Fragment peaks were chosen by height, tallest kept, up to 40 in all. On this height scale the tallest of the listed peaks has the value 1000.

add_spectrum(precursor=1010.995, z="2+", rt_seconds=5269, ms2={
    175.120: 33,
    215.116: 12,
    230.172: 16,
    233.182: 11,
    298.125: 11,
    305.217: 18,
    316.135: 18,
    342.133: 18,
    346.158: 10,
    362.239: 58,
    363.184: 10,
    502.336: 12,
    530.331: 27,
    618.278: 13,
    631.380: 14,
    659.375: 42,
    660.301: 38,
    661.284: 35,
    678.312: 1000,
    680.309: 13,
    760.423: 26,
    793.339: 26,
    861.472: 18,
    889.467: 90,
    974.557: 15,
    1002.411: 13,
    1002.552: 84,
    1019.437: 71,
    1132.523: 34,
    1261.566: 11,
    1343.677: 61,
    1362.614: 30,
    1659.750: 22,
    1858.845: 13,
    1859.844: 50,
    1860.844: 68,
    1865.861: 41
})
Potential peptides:
#1 (+304.21)-GPAETELPEDPSMMGR (firm)
PTMs: a TMTpro tag on the N-terminus
Chemical formula: C78[13C]7H138N20[15N]2O30S2
Calculated mass: 2019.9566 Da
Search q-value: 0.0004
Source protein: Potassium voltage-gated channel subfamily KQT member 2 (Kcnq2, Q9Z351)
Precursor neutral mass: 2019.975 Da
Residues the ladder does not order: P2-A3, P8-E9, P11-M13, M14-G15
Assigned peaks: 175.12 (y1 +R), 363.18 (y3 +MG), 678.31 (y6 +PSM), 793.34 (y7 +D), 1019.44 (y9 +PE), 1132.52 (y10 +L), 1261.57 (y11 +E), 1362.61 (y12 +T), 1659.75 (y15 +PAE), 362.24 (b1 +(+304.21)-G), 530.33 (b3 +PA), 659.38 (b4 +E), 760.42 (b5 +T), 889.47 (b6 +E), 1002.55 (b7 +L), 1343.68 (b10 +PED), 215.12 (y2-NH3), 346.16 (y3-NH3), 660.30 (y6-H2O), 661.28 (y6-NH3), 1002.41 (y9-NH3), 502.34 (a3), 631.38 (a4), 861.47 (a6), 974.56 (a7), 298.13 (int PSM-H2O), 316.14 (int PSM), 342.13 (int PED), 305.22 (cleaved tag)

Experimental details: In terms of species, the sample is from Mus musculus. Conditions of this sample: run type: fraction series; material: neocortex; fraction: basic pH fraction 30. The enzyme used for digestion was trypsin. The instrument was Orbitrap Exploris 480, and the fragmentation method was HCD.